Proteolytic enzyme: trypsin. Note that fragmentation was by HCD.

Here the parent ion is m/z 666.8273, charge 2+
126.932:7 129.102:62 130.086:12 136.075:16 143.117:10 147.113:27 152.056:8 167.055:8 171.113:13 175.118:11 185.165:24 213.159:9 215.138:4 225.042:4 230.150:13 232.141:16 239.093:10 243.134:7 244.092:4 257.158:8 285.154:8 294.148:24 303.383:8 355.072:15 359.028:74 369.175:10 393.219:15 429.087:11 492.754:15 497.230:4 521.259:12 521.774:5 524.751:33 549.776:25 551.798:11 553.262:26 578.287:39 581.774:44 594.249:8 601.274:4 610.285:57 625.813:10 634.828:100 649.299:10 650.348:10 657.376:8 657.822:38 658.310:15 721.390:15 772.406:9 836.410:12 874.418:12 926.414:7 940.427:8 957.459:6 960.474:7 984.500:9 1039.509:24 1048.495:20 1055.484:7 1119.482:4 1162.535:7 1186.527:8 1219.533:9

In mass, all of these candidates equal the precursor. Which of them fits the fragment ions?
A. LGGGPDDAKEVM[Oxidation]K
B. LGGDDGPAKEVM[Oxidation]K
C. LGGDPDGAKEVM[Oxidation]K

LGGGPDDAKEVM[Oxidation]K, listed as A. The counts of b and y ions that match are 18 for A, 13 for B and 13 for C.

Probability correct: 99%
Ion assignments: y1 +K (147.11), y2 +M[Oxidation] (294.15), y3 +V (393.22), y5 +KE (650.35), y6 +A (721.39), y7 +D (836.41), y9 +PD (1048.50), y9++ (524.75), y10++ +G (553.26), y11 +G (1162.54), y11++ (581.77), y12++ +G (610.29), b2 +LG (171.11), b4 +GG (285.15), b6 +PD (497.23), b10 (940.43), b11 +V (1039.51), b12 +M[Oxidation] (1186.53), y1-H2O (129.10), y1-NH3 (130.09), y2-CH4SO (230.15), y9-CH4SO (984.50), y9-CH4SO++ (492.75), y10-CH4SO++ (521.26), y11-CH4SO++ (549.78), y12-CH4SO++ (578.29), y12-H2O++ (601.27), b7-H2O (594.25), a2 (143.12), a4 (257.16), p-CH4SO++ (634.83), p-H2O++ (657.82), p-NH3++ (658.31)